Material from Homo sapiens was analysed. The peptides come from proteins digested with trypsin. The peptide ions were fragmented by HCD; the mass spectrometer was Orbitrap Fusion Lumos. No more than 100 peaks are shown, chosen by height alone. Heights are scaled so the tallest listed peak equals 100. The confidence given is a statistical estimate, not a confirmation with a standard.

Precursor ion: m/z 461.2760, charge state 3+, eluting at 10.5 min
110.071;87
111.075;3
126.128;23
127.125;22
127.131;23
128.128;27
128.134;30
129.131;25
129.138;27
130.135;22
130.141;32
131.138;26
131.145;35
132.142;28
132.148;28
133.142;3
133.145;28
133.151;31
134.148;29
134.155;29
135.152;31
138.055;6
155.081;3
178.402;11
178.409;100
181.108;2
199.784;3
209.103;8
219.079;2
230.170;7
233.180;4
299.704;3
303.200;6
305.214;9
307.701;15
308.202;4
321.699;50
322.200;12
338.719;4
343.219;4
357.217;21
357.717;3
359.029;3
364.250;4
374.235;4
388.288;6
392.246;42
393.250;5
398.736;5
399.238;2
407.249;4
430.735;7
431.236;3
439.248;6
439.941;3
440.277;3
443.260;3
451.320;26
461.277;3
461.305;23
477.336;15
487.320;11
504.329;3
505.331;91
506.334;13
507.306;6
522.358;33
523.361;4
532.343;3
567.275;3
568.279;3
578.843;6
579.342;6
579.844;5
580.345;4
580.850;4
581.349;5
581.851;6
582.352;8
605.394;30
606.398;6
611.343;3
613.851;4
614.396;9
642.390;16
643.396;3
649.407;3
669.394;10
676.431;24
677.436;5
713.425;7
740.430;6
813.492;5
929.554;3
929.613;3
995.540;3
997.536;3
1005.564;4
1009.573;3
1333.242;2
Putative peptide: [+304.2071]-SIHAM[+15.9949]AK[+304.2071]
Estimated probability: 0.99
Calculated monoisotopic mass: 1380.8045 Da
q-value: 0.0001
Source protein: Protein polybromo-1 (PBRM1, Q86U86)
Measured neutral mass: 1380.806 Da
Fragment assignments:
451.320 y1
522.358 y2
669.394 y3
740.430 y4
439.248 y5++
392.246 b1
505.331 b2
642.390 b3
321.699 b3++
713.425 b4
357.217 b4++
430.735 b5++
605.394 y3-CH4SO
676.431 y4-CH4SO
813.492 y5-CH4SO
407.249 y5-CH4SO++
487.320 b2-H2O
364.250 a1
477.336 a2
614.396 a3
439.941 prec-CH4SO+++
461.277 prec+++
181.108 internal HA-CO
209.103 internal HA
219.079 internal AM[+15.9949]
110.071 H immonium
305.214 whole tag
126.128 tag reporter
127.125 tag reporter
127.131 tag reporter
128.128 tag reporter
128.134 tag reporter
129.131 tag reporter
129.138 tag reporter
130.135 tag reporter
130.141 tag reporter
131.138 tag reporter
131.145 tag reporter
132.142 tag reporter
132.148 tag reporter
133.142 tag reporter
133.145 tag reporter
133.151 tag reporter
134.148 tag reporter
134.155 tag reporter
135.152 tag reporter
111.075 H immonium isotope
322.200 b3++ isotope
357.717 b4++ isotope
393.250 b1 isotope
431.236 b5++ isotope
440.277 prec-CH4SO+++ isotope
506.334 b2 isotope
523.361 y2 isotope
606.398 y3-CH4SO isotope
643.396 b3 isotope
677.436 y4-CH4SO isotope